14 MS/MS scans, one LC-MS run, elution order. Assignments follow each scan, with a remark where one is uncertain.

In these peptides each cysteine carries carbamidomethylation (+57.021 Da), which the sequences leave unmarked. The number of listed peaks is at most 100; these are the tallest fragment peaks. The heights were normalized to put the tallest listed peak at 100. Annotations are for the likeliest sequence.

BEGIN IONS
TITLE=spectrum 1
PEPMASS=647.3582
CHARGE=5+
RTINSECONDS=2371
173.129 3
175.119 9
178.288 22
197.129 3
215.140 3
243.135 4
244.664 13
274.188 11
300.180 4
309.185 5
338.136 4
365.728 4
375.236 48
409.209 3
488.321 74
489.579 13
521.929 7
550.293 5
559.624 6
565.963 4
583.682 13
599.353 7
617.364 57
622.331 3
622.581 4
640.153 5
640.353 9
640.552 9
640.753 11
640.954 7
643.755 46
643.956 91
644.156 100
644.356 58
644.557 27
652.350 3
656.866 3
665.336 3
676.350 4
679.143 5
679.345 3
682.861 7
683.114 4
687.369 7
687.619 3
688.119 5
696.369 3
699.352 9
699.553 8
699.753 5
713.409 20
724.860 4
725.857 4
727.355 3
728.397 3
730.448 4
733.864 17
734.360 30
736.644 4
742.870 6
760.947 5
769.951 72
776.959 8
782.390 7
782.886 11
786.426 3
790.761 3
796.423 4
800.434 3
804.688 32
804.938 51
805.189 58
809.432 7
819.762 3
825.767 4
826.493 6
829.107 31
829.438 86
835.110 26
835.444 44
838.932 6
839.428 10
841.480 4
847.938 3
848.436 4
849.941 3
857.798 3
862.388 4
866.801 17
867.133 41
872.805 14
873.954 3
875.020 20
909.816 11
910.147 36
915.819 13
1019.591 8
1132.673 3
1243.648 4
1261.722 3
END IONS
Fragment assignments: no ion series assigned
Sequences that fit: unassigned
Observed mass: 3231.755 Da

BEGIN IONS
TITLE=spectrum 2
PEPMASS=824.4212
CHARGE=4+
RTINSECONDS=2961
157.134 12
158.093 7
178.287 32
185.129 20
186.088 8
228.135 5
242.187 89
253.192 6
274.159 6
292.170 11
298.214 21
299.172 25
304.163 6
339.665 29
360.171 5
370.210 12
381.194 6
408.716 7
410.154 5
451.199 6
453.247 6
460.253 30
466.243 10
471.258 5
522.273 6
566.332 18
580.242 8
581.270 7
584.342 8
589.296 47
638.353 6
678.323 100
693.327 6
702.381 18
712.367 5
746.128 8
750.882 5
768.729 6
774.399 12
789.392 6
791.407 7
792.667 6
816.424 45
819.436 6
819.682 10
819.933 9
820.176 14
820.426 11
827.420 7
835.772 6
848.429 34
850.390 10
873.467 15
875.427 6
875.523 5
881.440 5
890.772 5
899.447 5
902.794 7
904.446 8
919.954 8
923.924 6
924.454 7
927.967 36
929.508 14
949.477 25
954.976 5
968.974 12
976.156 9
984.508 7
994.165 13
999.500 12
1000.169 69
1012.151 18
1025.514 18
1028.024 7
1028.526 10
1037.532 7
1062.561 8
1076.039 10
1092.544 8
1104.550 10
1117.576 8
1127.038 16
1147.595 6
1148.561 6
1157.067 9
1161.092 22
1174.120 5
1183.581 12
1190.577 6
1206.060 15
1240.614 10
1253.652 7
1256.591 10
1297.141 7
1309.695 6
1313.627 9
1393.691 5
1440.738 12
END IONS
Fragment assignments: no ion series assigned
Sequences that fit: no peptide assigned
Observed mass: 3293.656 Da

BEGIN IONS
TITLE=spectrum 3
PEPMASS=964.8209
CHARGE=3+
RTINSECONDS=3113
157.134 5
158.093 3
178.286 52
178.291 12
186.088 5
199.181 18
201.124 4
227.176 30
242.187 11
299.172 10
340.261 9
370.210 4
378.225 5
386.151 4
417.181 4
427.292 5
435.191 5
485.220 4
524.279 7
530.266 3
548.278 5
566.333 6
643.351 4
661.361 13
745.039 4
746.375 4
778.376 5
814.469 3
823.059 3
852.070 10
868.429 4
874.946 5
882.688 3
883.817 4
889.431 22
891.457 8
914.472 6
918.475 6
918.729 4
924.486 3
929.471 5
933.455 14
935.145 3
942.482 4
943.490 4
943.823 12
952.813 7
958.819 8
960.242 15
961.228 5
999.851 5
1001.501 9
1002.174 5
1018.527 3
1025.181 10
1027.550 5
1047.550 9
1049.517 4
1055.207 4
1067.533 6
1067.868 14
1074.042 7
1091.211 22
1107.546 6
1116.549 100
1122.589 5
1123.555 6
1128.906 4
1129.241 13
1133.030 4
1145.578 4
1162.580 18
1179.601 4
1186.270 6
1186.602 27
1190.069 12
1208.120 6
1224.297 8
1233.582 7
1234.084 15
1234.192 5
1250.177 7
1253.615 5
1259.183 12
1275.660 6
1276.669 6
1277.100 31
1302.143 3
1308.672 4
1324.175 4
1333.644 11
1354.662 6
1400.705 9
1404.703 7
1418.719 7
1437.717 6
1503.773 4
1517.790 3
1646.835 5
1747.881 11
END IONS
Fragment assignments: y6 (778.376); y7 (891.457); y9 (1047.550); y9^2+ (524.279); y10 (1162.580); y11 (1275.660); y12 (1418.719); y13 (1517.790); y14 (1646.835); y15 (1747.881); y20^2+ (1116.549); y21^2+ (1190.069); y22^2+ (1233.582); y23^2+ (1277.100); y24^2+ (1333.644); y24^3+ (889.431); b2 (227.176); b3 (340.261); b4 (427.292); b6 (661.361); b11 (1145.578); y12-18 (1400.705); y20-18^2+ (1107.546); b6-18 (643.351); a2 (199.181); prec-64^3+ (943.490); prec-18^3+ (958.819); internal PGCA (386.151); internal LSSM(+15.99) (435.191); internal PGCAV (485.220); prec-64^3+ isotope (943.823); y22^2+ isotope (1234.084); y11 isotope (1276.669)
Sequences that fit: {"ILLSSM(+15.99)PGCAVTEVE(+14.02)IDGVLHE(+14.02)YSTK": "moderate", "ILLSSM(+15.99)PGCAVTE(+14.02)VEIDGVLHE(+14.02)YSTK": "very low"}
The site of the modification is ambiguous.
Observed mass: 2891.441 Da

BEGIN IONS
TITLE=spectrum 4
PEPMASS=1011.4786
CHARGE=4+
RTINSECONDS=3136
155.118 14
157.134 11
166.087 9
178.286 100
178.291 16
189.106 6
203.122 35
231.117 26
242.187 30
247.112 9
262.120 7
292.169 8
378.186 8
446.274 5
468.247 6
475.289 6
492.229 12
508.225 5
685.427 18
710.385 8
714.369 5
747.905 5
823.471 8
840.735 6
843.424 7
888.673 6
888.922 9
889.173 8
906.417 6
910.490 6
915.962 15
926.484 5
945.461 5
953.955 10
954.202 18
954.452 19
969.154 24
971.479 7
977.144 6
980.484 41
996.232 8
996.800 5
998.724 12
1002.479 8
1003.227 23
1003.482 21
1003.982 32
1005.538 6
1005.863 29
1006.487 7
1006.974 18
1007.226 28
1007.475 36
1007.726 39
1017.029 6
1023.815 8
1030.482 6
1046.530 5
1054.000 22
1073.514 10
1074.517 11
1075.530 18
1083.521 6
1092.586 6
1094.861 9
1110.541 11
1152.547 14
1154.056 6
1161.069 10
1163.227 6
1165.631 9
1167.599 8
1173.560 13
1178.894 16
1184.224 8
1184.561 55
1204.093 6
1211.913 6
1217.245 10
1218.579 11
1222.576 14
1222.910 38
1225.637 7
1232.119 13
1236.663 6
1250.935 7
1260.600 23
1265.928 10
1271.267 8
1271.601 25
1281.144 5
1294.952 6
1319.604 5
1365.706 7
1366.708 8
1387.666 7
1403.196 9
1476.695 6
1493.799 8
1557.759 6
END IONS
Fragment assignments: y4 (446.274); y6 (710.385); y7 (823.471); y11 (1236.663); y12 (1365.706); y13 (1493.799); y28^3+ (1094.861); y31^3+ (1184.561); y32^3+ (1222.576); y33^3+ (1271.601); y33^4+ (953.955); b2 (231.117); b3 (378.186); b4 (492.229); a2 (203.122); prec-18^4+ (1006.974); prec-17^4+ (1007.226); y33^4+ isotope (954.202); y33^4+ 2nd isotope (954.452); prec-17^4+ isotope (1007.475); prec-17^4+ 2nd isotope (1007.726); y32^3+ isotope (1222.910); y12 isotope (1366.708)
Sequences that fit: {"VMFNPGDTITSHDGW(+31.99)QM(+15.99)QVEEVKEENGLLTYIGTR": "very low", "VMFNP(+15.99)GDTITSHDGW(+31.99)QMQVEEVKEENGLLTYIGTR": "very low"}
The site of the modification is ambiguous.
Observed mass: 4041.885 Da

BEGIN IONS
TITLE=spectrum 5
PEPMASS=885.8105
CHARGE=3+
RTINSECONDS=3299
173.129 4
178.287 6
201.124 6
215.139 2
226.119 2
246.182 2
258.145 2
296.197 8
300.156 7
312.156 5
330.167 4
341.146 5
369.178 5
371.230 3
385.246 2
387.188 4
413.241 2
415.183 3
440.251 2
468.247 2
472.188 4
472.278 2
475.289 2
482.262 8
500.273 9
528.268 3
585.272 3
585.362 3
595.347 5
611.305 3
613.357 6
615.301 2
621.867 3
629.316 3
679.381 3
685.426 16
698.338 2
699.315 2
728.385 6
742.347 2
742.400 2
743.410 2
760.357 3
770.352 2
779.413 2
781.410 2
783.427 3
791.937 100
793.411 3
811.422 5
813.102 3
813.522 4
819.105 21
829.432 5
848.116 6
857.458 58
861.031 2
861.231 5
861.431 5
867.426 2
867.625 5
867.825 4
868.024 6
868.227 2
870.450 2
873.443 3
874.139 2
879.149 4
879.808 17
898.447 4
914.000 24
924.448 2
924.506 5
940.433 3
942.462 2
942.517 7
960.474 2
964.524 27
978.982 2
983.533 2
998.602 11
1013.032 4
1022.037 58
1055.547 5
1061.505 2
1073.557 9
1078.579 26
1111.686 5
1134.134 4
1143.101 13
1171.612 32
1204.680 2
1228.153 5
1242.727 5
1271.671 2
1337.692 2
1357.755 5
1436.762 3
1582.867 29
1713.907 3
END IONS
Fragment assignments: no ion series assigned
Sequences that fit: unidentified
Observed mass: 2654.410 Da

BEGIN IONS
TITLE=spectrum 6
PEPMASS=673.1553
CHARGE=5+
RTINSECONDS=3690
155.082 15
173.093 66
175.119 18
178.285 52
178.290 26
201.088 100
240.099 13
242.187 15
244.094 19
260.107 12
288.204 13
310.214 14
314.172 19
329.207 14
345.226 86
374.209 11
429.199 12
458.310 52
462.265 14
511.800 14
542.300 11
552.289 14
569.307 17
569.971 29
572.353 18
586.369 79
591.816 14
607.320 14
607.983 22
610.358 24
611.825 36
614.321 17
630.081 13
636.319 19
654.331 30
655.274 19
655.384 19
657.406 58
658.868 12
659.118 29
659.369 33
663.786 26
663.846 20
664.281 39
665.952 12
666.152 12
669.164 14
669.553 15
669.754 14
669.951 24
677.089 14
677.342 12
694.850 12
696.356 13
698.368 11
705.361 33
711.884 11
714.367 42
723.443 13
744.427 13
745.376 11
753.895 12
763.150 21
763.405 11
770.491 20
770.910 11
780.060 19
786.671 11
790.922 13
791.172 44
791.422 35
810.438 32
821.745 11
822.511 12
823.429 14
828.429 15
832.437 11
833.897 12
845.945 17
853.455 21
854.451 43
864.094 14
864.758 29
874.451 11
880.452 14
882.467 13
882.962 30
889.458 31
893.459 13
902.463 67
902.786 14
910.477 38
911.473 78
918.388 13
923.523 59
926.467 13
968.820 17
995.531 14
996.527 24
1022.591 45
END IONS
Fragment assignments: y1 (175.119); y2 (288.204); y3 (345.226); y4 (458.310); y5 (586.369); y6 (657.406); y6^2+ (329.207); y7 (770.491); y11^2+ (611.825); y13^2+ (711.884); y16^2+ (854.451); y17^2+ (882.962); y18^2+ (911.473); y20^2+ (996.527); b2 (201.088); b3 (314.172); b4 (429.199); b6 (614.321); b8 (810.438); b9 (923.523); b9^2+ (462.265); b10 (1022.591); b10^2+ (511.800); b11^2+ (591.816); b14^2+ (714.367); b15^2+ (770.910); y14-17^2+ (753.895); y17-17^2+ (874.451); y18-18^2+ (902.463); b13-17^2+ (677.342); b14-18^2+ (705.361); a2 (173.093); prec-18^5+ (669.553); prec-17^5+ (669.754); internal GP (155.082); internal VC (260.107); internal PVI (310.214); prec-17^5+ isotope (669.951)
Sequences that fit: {"AELDGKPVIVCSTGIGGPSTSIAVEELAQLGIR + an aluminium ion in place of three protons (+23.958 Da) (site open)": "high"}
Observed mass: 3360.740 Da

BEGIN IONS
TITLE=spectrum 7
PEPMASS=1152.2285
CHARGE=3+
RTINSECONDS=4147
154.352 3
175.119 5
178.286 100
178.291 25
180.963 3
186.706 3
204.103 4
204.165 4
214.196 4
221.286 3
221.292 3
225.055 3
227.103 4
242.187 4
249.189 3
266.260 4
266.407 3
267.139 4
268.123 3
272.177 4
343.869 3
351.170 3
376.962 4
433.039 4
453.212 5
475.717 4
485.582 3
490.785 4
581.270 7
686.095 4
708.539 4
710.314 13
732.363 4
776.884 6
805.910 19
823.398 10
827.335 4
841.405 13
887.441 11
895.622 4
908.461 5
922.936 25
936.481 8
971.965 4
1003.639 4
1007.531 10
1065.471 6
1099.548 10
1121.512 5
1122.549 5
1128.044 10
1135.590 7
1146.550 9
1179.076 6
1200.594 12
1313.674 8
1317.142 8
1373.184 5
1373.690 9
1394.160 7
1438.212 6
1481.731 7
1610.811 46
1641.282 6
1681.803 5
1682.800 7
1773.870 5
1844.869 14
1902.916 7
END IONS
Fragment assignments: y1 (175.119); y3 (453.212); y4 (581.270); y5 (710.314); y6 (823.398); y7 (936.481); y8 (1099.548); y9 (1200.594); y10 (1313.674); y13 (1610.811); y13^2+ (805.910); y14 (1773.870); y14^2+ (887.441); y15 (1902.916); b8 (908.461); b9 (1007.531); b10 (1135.590); b13 (1481.731); b14^2+ (776.884); b15 (1681.803); b15^2+ (841.405); b16 (1844.869); b16^2+ (922.936); b20^2+ (1128.044); b24^2+ (1373.184); y28-17^2+ (1641.282); b13-18^2+ (732.363); prec-17^3+ (1146.550); internal PE (227.103); b24^2+ isotope (1373.690); b15 isotope (1682.800)
Sequences that fit: {"RIED(-18.01)GINQVQCSVAEYPEAITYLLEQYDR": "low", "RIE(-18.01)DGINQVQCSVAEYPEAITYLLEQYDR": "very low"}
The site of the modification is ambiguous.
Observed mass: 3453.664 Da

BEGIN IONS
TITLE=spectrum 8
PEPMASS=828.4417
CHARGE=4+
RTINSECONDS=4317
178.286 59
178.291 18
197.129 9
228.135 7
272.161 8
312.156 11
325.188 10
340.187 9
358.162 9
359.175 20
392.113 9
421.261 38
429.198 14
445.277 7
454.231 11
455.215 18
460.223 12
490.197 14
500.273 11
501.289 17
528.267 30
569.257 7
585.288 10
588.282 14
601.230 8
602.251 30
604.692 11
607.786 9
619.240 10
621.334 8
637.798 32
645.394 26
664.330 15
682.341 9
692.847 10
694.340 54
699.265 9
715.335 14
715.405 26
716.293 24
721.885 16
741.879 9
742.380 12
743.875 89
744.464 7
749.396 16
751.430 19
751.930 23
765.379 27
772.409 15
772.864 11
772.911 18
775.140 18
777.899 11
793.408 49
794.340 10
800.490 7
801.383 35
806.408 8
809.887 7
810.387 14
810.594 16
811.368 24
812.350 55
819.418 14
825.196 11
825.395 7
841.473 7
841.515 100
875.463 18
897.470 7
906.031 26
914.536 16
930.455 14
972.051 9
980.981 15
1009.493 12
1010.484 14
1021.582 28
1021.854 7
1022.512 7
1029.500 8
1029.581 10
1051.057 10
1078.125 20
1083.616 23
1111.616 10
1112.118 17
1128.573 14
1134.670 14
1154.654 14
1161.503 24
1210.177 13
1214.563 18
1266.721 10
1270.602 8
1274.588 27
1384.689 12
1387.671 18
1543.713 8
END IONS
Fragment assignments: y4 (445.277); y6 (645.394); y7 (744.464); y8 (841.515); y8^2+ (421.261); y11 (1083.616); y12 (1154.654); y15^2+ (721.885); y16^2+ (772.409); b4 (429.198); b5 (528.267); b6 (585.288); b7 (682.341); b10 (1009.493); b7-18 (664.330); a3 (272.161); a5 (500.273); y16^2+ isotope (772.911)
Sequences that fit: {"GIEEVGPNNVPYIVATITSNSAGGQPVSLANLK as its M+1 isotope": "very low", "GIEEVGPN(+0.98)NVPYIVATITSNSAGGQPVSLANLK": "very low", "GIEEVGPNN(+0.98)VPYIVATITSNSAGGQPVSLANLK": "very low"}
Observed mass: 3309.738 Da (M+1 peak)

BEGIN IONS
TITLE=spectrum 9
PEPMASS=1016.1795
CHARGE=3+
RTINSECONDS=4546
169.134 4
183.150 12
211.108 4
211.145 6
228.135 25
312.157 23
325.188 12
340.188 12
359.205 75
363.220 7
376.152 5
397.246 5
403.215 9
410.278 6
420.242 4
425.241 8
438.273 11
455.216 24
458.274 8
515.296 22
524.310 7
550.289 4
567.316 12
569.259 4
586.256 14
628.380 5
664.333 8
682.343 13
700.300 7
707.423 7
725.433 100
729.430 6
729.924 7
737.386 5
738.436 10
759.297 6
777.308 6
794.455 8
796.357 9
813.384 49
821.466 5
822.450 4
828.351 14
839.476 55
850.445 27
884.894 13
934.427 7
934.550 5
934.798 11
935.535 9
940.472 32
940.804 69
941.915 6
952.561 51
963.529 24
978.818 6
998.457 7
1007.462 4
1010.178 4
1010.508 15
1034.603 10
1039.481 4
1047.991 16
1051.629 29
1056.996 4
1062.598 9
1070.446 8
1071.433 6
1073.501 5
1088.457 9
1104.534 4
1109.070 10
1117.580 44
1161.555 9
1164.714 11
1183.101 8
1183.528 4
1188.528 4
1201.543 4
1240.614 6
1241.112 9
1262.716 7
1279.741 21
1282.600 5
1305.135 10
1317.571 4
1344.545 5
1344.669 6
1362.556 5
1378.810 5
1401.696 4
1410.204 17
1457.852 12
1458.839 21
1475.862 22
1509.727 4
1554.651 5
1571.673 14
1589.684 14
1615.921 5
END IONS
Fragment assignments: y3 (359.205); y4 (458.274); y5 (515.296); y6 (628.380); y7 (725.433); y7^2+ (363.220); y8 (839.476); y8^2+ (420.242); y9 (952.561); y10 (1051.629); y11 (1164.714); y12 (1279.741); y13 (1378.810); y14 (1475.862); y14^2+ (738.436); y16 (1615.921); y21^2+ (1117.580); y22^2+ (1183.101); y23^2+ (1240.614); y24^2+ (1305.135); y26^2+ (1410.204); y26^3+ (940.472); b2 (228.135); b3 (325.188); b4 (438.273); b5 (567.316); b6 (682.343); b7 (813.384); b9 (1073.501); b10 (1188.528); b11 (1317.571); b14 (1571.673); y7-18 (707.423); y8-18 (821.466); y8-17 (822.450); y9-18 (934.550); y9-17 (935.535); y10-17 (1034.603); y12-17 (1262.716); y14-18 (1457.852); y14-17 (1458.839); y14-18^2+ (729.430); y14-17^2+ (729.924); y21-17^2+ (1109.070); y26-17^2+ (1401.696); b2-17 (211.108); b5-17 (550.289); b6-18 (664.333); b7-17 (796.357); b14-17 (1554.651); a4 (410.278); prec-18^3+ (1010.178); prec-17^3+ (1010.508); internal PI-28 (183.150); internal PI (211.145); internal PVD (312.157); internal PIE (340.188); internal PYD (376.152); internal PVDI (425.241); internal PIED (455.216); internal PVDIV (524.310); internal PIEDM (586.256); y26^3+ isotope (940.804); y23^2+ isotope (1241.112)
Sequences that fit: {"INPIEDMPYDENGT(-18.01)PVDIVLNPLGVPSR": "high"}
Calculated mass: 3045.5117 Da | Observed mass: 3045.517 Da

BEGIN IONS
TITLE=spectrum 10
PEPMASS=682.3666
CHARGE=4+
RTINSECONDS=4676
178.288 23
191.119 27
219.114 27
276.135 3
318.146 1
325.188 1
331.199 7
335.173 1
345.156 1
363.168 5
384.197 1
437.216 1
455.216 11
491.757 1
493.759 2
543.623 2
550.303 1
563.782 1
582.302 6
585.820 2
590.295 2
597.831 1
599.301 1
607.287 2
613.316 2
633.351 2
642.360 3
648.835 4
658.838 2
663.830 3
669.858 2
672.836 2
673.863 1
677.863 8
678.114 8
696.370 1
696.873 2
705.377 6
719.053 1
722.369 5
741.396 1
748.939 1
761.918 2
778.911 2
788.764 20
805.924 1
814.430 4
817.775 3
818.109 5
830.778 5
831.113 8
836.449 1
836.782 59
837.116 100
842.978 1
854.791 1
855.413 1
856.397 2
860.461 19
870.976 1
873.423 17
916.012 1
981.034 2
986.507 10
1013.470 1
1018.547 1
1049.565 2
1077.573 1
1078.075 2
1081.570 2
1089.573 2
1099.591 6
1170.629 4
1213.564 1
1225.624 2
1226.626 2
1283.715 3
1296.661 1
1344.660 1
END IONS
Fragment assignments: y3 (331.199); y6 (582.302); y8 (873.423); y8^2+ (437.216); y9 (986.507); y9^2+ (493.759); y10 (1099.591); y10^2+ (550.303); y11 (1170.629); y11^2+ (585.820); y12 (1283.715); y12^2+ (642.360); y17^2+ (916.012); y20^2+ (1077.573); y22^3+ (788.764); y23^3+ (817.775); y24^3+ (836.782); y25^3+ (860.461); b2 (219.114); b3 (276.135); b4 (363.168); b8^2+ (384.197); b13 (1344.660); b13^2+ (672.836); b14^2+ (722.369); b15^2+ (778.911); b16^2+ (814.430); b17^2+ (870.976); y8-18 (855.413); y8-17 (856.397); y12-18^2+ (633.351); b4-18 (345.156); b12-18 (1213.564); b12-18^2+ (607.287); b13-18^2+ (663.830); a2 (191.119); a4 (335.173); prec-18^4+ (677.863); prec-17^4+ (678.114); y23^3+ isotope (818.109); y24^3+ isotope (837.116); y20^2+ isotope (1078.075)
Sequences that fit: {"FAGSPLGHEFTSLVLALLW(+3.99)TGGHPSK": "high"}
Calculated mass: 2725.4228 Da | Observed mass: 2725.437 Da

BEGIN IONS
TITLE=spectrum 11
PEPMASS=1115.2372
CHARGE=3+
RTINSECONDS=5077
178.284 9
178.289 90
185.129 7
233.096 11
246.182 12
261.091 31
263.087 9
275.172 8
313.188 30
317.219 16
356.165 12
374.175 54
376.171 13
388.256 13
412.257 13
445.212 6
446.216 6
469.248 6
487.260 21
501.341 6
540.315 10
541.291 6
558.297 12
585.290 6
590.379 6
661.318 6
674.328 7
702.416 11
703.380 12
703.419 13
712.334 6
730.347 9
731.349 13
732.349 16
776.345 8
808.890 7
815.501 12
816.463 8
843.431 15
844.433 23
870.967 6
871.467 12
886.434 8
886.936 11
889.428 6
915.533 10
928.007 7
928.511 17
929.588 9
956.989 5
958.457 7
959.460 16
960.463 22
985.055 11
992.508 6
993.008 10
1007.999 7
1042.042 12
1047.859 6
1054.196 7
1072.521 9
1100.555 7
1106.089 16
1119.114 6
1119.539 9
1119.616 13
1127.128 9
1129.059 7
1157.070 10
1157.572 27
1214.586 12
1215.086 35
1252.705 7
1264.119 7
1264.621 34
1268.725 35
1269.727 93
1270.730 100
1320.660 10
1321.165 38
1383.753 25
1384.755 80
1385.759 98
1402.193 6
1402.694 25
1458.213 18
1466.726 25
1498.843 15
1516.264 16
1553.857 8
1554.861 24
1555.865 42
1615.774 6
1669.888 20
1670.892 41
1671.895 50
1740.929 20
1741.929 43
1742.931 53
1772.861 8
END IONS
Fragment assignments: y3 (275.172); y12 (1100.555); y16^2+ (808.890); y18 (1772.861); y18^2+ (886.936); y20^2+ (1007.999); y21^2+ (1072.521); y22^2+ (1129.059); y23^2+ (1157.572); y24^2+ (1215.086); y25^2+ (1264.621); y26^2+ (1321.165); y27^2+ (1402.694); y28^2+ (1466.726); y29^2+ (1516.264); y31^2+ (1615.774); b2 (185.129); b3 (313.188); b4 (412.257); b5 (540.315); b6 (703.380); b7 (816.463); b8 (915.533); y28-17^2+ (1458.213); b14-18 (1553.857)
Sequences that fit: {"IAQVQYLVDGLEEIGVVCQQ(+0.98)AGGHAAFVDAGK": "low", "IAQVQYLVDGLEEIGVVCQ(+0.98)QAGGHAAFVDAGK": "low"}
The site of the modification is ambiguous.
Observed mass: 3342.690 Da

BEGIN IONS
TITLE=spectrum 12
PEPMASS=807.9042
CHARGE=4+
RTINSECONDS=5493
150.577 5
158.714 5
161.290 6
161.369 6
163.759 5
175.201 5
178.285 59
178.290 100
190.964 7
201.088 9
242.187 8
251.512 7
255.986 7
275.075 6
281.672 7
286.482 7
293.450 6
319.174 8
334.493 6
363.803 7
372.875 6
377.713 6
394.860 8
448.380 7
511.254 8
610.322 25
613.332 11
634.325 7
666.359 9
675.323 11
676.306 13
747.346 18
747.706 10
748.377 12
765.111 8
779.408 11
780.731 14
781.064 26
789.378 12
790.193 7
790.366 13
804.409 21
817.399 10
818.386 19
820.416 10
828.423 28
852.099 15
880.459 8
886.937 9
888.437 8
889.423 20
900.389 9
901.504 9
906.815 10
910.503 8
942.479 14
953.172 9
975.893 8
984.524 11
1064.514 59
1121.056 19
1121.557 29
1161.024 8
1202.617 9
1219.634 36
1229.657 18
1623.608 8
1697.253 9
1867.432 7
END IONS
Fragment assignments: y6 (676.306); y7 (747.346); y8 (818.386); y9 (889.423); b5 (613.332); b8 (910.503); b14^2+ (820.416); b16^2+ (942.479); b18^2+ (1064.514); b19^2+ (1121.056); b19^3+ (747.706); b20^3+ (780.731); b21^3+ (804.409); b7-18 (779.408); b20^3+ isotope (781.064); b19^2+ isotope (1121.557)
Sequences that fit: {"RVEIDPSLLEDDKEMLEDLVAAAFN(-17.03)DAAR": "very low"}
Observed mass: 3227.588 Da

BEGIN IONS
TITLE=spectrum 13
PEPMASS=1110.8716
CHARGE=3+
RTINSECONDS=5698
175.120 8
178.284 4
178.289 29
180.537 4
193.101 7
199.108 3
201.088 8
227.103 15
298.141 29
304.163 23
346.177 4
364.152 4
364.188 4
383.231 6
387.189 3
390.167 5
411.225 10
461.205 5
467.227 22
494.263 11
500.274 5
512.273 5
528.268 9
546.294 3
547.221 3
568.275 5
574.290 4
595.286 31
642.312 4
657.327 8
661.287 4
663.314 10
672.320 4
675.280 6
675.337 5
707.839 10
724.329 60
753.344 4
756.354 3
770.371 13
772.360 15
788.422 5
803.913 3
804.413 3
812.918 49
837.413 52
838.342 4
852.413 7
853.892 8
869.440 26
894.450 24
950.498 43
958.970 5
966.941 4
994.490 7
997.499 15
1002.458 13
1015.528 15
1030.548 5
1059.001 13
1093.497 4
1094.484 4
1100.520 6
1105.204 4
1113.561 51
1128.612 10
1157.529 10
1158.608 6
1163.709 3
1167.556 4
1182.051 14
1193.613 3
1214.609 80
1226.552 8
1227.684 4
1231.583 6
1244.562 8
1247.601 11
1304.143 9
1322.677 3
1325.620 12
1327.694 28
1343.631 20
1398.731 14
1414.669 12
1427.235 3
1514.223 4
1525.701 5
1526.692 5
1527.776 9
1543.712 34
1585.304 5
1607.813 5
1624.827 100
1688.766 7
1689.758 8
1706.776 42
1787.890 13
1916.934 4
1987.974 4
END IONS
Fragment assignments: no ion series assigned
Sequences that fit: unassigned
Observed mass: 3329.593 Da

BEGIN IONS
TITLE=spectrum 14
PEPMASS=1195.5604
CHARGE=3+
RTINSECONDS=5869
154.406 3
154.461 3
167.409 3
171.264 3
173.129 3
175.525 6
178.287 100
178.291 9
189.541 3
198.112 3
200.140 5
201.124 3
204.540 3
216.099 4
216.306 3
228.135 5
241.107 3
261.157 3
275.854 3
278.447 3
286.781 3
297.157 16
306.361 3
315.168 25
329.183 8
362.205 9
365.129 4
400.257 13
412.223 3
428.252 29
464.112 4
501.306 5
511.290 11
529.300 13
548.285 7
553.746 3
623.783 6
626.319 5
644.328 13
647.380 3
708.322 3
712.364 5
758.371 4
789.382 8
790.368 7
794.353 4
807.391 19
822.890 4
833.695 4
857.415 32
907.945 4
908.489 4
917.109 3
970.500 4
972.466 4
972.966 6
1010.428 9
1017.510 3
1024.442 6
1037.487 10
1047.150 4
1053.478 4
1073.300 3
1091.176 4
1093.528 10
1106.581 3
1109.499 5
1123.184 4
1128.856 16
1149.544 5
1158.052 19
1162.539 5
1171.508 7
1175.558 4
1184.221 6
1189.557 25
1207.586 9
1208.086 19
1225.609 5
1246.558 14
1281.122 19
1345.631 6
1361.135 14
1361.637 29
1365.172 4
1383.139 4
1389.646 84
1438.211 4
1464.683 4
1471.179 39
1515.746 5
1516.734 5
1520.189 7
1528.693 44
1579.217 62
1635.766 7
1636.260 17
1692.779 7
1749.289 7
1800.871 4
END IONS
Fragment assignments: y2 (261.157); y3 (362.205); y4 (548.285); y6 (794.353); y8 (1010.428); y9 (1109.499); y10 (1246.558); y10^2+ (623.783); y11 (1345.631); y13^2+ (758.371); y14^2+ (822.890); y16 (1800.871); y17^2+ (972.466); y19^2+ (1093.528); y20^2+ (1158.052); y21^2+ (1207.586); y22^2+ (1281.122); y23^2+ (1361.135); y24^2+ (1389.646); y25^2+ (1471.179); y26^2+ (1528.693); y27^2+ (1579.217); y28^2+ (1635.766); y29^2+ (1692.779); y29^3+ (1128.856); y30^3+ (1162.539); b2 (201.124); b3 (315.168); b4 (428.252); b5 (529.300); b6 (644.328); b7 (807.391); b9 (1024.442); b10 (1171.508); y20-17^2+ (1149.544); y26-17^2+ (1520.189); b3-18 (297.157); b5-18 (511.290); b6-18 (626.319); b7-18 (789.382); b7-17 (790.368); a2 (173.129); a4 (400.257); a5 (501.306); prec-18^3+ (1189.557); internal NL-28 (200.140); internal TN (216.099); internal NL (228.135); internal TNL (329.183); internal GCF (365.129); y17^2+ isotope (972.966); y21^2+ isotope (1208.086); y23^2+ isotope (1361.637); y28^2+ isotope (1636.260)
Sequences that fit: {"VTNLTDYGCFVEIEE(+14.02)GVEGLVHVSEMDWTNK": "moderate", "VTNLTDYGCFVEIE(+14.02)EGVEGLVHVSEMDWTNK": "very low", "VTNLTDYGCFVEIEEGVE(+14.02)GLVHVSEMDWTNK": "very low"}
The site of the modification is ambiguous.
Observed mass: 3583.659 Da

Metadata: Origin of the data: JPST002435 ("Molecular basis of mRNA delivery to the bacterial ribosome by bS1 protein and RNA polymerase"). Sample source (organism): Escherichia coli. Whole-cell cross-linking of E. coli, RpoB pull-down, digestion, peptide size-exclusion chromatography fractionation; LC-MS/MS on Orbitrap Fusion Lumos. Experimental condition: fraction: peptide SEC fraction 6. Digestion was done with trypsin. The fragmentation method was HCD, and the measurements were made on Orbitrap Fusion Lumos.